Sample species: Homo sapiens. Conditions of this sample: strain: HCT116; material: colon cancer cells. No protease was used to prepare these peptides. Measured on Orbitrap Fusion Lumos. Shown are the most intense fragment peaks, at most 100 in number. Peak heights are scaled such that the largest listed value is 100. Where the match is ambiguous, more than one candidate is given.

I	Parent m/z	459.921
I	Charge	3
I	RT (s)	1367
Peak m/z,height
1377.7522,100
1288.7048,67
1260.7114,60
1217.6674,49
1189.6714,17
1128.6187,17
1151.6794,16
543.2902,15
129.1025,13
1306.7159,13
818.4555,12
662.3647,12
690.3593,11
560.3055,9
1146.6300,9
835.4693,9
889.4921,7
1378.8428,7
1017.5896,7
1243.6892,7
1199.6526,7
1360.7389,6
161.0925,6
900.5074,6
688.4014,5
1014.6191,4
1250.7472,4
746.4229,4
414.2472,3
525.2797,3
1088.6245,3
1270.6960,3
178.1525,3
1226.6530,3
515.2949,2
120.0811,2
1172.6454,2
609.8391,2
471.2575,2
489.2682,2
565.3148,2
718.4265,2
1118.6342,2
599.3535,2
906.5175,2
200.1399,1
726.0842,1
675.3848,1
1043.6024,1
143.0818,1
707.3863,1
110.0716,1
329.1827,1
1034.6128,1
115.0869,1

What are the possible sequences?
REKEFKAKEAAA
Match probability: 99%

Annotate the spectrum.
161.0925 → y2 +AA
489.2682 → y5 +KEA
560.3055 → y6 +A
688.4014 → y7 +K
835.4693 → y8 +F
414.2472 → b3 +REK
543.2902 → b4 +E
690.3593 → b5 +F
818.4555 → b6 +K
889.4921 → b7 +A
1017.5896 → b8 +K
1146.6300 → b9 +E
1217.6674 → b10 +A
1288.7048 → b11 +A
143.0818 → y2-H2O
471.2575 → y5-H2O
525.2797 → b4-H2O
1128.6187 → b9-H2O
1199.6526 → b10-H2O
1270.6960 → b11-H2O
515.2949 → a4
662.3647 → a5
1118.6342 → a9
1189.6714 → a10
1260.7114 → a11
1377.7522 → prec
200.1399 → internal-KA
329.1827 → internal-AKE
120.0811 → imm. F

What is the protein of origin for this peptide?
V-type proton ATPase subunit G 1 (ATP6V1G1, O75348), residues 51 to 62.

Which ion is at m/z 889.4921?
The ion b7 gives the peak at m/z 889.4921; it corresponds to the first 7 residues (REKEFKA), charge 1+.

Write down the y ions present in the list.
y2, y5, y6, y7 and y8.

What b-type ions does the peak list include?
b3, b4, b5, b6, b7, b8, b9, b10 and b11.